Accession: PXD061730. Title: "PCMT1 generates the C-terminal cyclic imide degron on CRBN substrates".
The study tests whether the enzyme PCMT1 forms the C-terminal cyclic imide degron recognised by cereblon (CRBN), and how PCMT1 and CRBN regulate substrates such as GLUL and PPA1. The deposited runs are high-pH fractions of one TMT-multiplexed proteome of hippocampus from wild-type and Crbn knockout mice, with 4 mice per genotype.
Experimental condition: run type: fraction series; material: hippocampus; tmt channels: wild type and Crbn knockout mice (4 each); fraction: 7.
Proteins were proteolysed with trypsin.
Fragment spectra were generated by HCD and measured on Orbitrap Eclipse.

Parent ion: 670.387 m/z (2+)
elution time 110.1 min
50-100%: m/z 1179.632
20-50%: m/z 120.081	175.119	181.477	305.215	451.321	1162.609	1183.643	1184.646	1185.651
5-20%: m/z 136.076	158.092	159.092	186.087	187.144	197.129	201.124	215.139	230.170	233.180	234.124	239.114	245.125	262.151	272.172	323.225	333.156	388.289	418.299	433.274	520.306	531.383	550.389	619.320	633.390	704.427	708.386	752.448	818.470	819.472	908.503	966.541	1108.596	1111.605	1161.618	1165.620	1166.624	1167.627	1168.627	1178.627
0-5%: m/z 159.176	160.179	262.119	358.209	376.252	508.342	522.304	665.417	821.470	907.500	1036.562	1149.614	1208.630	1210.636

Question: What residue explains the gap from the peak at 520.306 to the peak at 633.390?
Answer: A gap of 113.084 fits leucine or isoleucine (L/I), residue mass 113.084.

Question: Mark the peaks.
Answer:
y1 +R 175.12
y2 +S 262.15
y4 +FL 522.30
y8 907.50
b1 +(+304.21)-Q 433.27
b2 +S 520.31
b3 +I 633.39
b4 +A 704.43
b5 +N 818.47
y1-NH3 158.09
y2-NH3 245.13
y3-NH3 358.21
y5-NH3 619.32
internal-ANF 333.16
Imm-F 120.08
whole tag 305.22
b5 iso1 819.47

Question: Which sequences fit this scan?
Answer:
* (+304.21)-QSIANFLSR [99%]

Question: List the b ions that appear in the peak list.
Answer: b1, b2, b3, b4 and b5.

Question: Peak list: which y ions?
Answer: y1, y2, y4 and y8.

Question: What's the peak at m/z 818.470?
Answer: mz=818.470; ion=b5; description=the first 5 residues (QSIAN), charge 1+

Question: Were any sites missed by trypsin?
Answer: Missed cleavages: none.